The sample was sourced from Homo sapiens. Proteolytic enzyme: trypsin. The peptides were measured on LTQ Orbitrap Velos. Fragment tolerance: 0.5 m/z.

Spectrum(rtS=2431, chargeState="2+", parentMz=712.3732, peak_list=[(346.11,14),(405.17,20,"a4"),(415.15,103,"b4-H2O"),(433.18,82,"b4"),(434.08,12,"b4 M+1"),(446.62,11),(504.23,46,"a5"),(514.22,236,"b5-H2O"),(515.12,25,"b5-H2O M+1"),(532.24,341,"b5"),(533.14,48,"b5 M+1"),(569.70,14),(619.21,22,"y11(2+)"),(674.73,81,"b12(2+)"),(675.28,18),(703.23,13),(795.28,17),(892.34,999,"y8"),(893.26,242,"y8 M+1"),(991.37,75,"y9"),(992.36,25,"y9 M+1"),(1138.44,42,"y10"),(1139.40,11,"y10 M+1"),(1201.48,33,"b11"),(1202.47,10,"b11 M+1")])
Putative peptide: VSVFVPPRDGFFG, probability 99%
Modifications: none
Calculated monoisotopic mass: 1422.7296 Da
Error: +1.6 ppm
Matched intensity: 97%
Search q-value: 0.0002
Precursor neutral mass: 1422.732 Da
Order not fixed by the main ion series: V1-S2, P6-F11